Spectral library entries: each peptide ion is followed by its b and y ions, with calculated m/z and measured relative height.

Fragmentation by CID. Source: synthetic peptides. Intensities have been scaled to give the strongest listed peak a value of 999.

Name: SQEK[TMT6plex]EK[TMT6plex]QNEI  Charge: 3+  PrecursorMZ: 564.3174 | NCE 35
216.098 100 b2
261.145 40 y2
345.140 40 b3
351.703 120 b4^2
375.187 100 y3
416.224 140 b5^2
430.756 60 y5^2
495.277 40 y6^2
503.246 340 y4
594.853 520 b6^2
658.882 999 b7^2
673.906 200 y7^2
702.398 40 b4
715.904 400 b8^2
738.427 500 y8^2
780.425 120 b9^2
831.441 40 b5
860.504 80 y5
989.547 80 y6

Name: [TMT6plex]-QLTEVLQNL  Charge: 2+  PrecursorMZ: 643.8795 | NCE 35
246.145 266 y2
374.203 200 y3
471.313 333 b2
487.287 400 y4
572.361 133 b3
586.356 466 y5
701.403 266 b4
800.472 999 b5
913.556 999 b6
1041.614 799 b7

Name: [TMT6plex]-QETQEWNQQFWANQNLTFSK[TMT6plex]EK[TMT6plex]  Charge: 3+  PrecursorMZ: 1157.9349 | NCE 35
358.229 103 b1
376.276 379 y1
475.308 103 y4^2
487.271 276 b2
505.318 172 y2
548.842 69 y5^2
588.319 241 b3
599.366 172 y6^2
655.908 172 y7^2
712.929 241 y8^2
716.378 482 b4
776.959 276 y9^2
833.980 413 y10^2
845.420 999 b5
862.576 310 y3
869.499 517 y11^2
949.608 723 y4
962.538 620 y12^2
1031.500 655 b6
1036.073 551 y13^2
1096.677 689 y5
1100.102 344 y14^2
1145.542 241 b7
1164.131 69 y15^2
1197.724 758 y6
1221.152 207 y16^2
1273.601 551 b8
1310.808 310 y7
1314.192 482 y17^2
1378.714 103 y18^2
1401.660 655 b9
1424.851 517 y8
1484.243 69 b20^2
1493.267 103 y20^2
1548.728 930 b10
1552.910 241 y9
1557.788 276 y21^2
1666.953 310 y10
1734.807 207 b11
1737.990 310 y11
1805.844 241 b12
1919.887 69 b13
1924.069 138 y12

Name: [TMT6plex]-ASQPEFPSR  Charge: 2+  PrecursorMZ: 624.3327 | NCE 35
301.207 130 b1
359.204 80 y3
388.239 110 b2
506.272 999 y4
516.298 430 b3
613.351 10 b4
635.315 10 y5
732.367 370 y6
742.393 959 b5
860.426 60 y7
889.462 380 b6
947.458 220 y8
1073.547 100 b8

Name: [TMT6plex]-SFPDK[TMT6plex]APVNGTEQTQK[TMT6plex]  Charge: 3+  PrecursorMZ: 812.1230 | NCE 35
303.195 10 y3^2
317.202 90 b1
367.224 10 y4^2
376.276 240 y1
464.271 150 b2
482.269 20 y6^2
504.334 120 y2
510.780 40 y7^2
517.308 170 b5^2
552.826 300 b6^2
561.323 50 b3
567.801 100 y8^2
601.353 150 b7^2
605.382 200 y3
617.335 340 y9^2
650.887 210 b8^2
665.862 100 y10^2
676.350 649 b4
701.380 60 y11^2
707.908 380 b9^2
733.441 230 y4
736.419 160 b10^2
786.943 260 b11^2
851.464 340 b12^2
862.483 140 y5
880.009 999 y12^2
915.494 200 b13^2
937.523 80 y13^2
963.531 90 y6
966.017 60 b14^2
986.049 290 y14^2
1020.552 210 y7
1030.047 110 b15^2
1033.608 60 b5
1059.583 170 y15^2
1104.645 130 b6
1134.595 260 y8
1201.698 10 b7
1233.664 120 y9
1300.767 30 b8
1330.716 210 y10
1401.754 40 y11
1414.809 20 b9
1701.921 20 b12